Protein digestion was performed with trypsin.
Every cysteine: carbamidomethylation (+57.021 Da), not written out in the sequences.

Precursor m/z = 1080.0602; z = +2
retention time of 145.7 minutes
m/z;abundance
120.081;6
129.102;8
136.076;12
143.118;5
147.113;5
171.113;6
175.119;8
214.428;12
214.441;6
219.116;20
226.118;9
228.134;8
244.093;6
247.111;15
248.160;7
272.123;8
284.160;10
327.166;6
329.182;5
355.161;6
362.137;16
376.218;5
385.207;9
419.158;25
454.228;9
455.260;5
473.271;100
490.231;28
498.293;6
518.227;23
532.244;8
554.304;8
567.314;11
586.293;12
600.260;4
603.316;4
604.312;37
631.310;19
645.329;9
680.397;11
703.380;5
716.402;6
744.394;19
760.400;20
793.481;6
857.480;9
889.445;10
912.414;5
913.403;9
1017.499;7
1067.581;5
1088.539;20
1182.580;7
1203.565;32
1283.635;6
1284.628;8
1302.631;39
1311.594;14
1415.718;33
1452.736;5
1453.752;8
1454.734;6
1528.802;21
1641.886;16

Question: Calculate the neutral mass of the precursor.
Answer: The value is 2158.106 Da, the product of (m/z − 1.00728) and 2.

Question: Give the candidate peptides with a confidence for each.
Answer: M(+15.99)VDGVLLLVDAQEGVMPQTK
Probability: 0.99

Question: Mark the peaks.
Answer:
129.10	y1-H2O+
147.11	y1+
219.12	a2+
226.12	internal-PQ
247.11	b2+
248.16	y2+
272.12	internal-VDG
327.17	internal-PQT
355.16	b4-CH4SO+
362.14	b3+
376.22	y3+
385.21	internal-DGVL
419.16	b4+
454.23	b5-CH4SO+
455.26	y4-H2O+
473.27	y4+
490.23	a5+
518.23	b5+
567.31	b6-CH4SO+
603.32	a6+
604.31	y5+
631.31	b6+
680.40	b7-CH4SO+
703.38	y6+
716.40	a7+
744.39	b7+
760.40	y7+
793.48	b8-CH4SO+
857.48	b8+
889.45	y8+
1017.50	y9+
1088.54	y10+
1203.57	y11+
1284.63	y12-H2O+
1302.63	y12+
1415.72	y13+
1528.80	y14+
1641.89	y15+

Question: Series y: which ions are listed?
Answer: y1, y2, y3, y4, y5, y6, y7, y8, y9, y10, y11, y12, y13, y14 and y15.